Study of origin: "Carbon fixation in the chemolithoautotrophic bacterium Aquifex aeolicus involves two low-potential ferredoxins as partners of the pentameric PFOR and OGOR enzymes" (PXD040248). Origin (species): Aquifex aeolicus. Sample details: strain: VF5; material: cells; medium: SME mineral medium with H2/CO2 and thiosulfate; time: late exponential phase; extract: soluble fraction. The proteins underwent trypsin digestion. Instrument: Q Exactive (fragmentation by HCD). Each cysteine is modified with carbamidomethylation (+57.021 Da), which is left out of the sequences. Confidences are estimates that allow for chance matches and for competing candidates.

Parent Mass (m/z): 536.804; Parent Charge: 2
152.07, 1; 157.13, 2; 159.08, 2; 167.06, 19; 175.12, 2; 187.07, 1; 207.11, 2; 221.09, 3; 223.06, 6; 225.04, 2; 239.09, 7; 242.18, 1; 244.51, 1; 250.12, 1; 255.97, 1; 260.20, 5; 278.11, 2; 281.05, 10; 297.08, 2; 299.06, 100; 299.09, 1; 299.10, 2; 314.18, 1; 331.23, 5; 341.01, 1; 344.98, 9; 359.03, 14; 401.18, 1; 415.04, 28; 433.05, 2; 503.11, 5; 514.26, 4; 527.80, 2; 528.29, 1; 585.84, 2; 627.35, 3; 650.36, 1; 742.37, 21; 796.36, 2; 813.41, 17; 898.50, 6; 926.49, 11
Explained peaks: y2-H2O at 242.18; y2 at 260.20; b5++ at 314.18; y3 at 331.23; b3 at 401.18; b4 at 514.26; parent-H2O++ at 527.80; parent-NH3++ at 528.29; b5 at 627.35; b6 at 742.37; b7 at 813.41; y8-H2O at 898.50; b8 at 926.49
Candidate: RDEIIDALK
Assignment confidence: very strong
Not ruled out: none
Chemical formula: C46H81N13O16; Explained intensity: 26%; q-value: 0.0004; Protein match: N5-carboxyaminoimidazole ribonucleotide synthase (purK, O66608); Measured neutral mass: 1071.593 Da